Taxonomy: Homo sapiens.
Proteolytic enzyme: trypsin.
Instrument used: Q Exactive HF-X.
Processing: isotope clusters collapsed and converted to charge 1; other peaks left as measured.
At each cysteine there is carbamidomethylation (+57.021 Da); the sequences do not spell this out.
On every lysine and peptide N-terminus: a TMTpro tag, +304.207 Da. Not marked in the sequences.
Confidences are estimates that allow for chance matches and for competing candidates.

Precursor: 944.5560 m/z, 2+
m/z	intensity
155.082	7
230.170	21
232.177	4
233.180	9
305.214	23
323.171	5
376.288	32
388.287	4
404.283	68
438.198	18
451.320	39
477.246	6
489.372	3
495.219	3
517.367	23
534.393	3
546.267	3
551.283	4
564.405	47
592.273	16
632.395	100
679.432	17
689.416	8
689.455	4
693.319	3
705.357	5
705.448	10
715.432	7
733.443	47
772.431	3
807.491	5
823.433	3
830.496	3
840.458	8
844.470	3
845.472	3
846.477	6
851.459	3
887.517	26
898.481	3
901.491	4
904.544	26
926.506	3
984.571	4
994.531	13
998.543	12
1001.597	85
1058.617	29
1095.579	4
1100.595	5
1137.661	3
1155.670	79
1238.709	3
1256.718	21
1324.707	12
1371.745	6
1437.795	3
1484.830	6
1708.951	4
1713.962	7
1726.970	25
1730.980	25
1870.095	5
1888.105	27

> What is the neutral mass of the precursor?
Neutral mass = 2 × (m/z − 1.00728) = 1887.097 Da.

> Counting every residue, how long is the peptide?
Number of residues: 12.

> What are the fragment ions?
632.40: b3
1001.60: y6
1155.67: y8
404.28: b1
564.41: y2
733.44: b4
451.32: y1
376.29: a1
1058.62: y7
1888.11: p
904.54: y5
887.52: b6
305.21: tag ion
517.37: b2
1256.72: y9
438.20: internal PPQD
679.43: y3
592.27: internal PGPPQD
1324.71: b10
705.45: a4
155.08: internal PG
715.43: b4-H2O
477.25: internal PGPPQ
1484.83: y11
1371.75: y10
807.49: y4
323.17: internal PPQ
984.57: b7
551.28: internal PPQDL
830.50: b5
489.37: a2
1238.71: y9-H2O
1137.66: y8-H2O
1437.80: b11

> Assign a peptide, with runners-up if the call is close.
VLDTPGPPQDLK
Confidence in the match: 0.99

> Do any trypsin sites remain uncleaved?
Zero.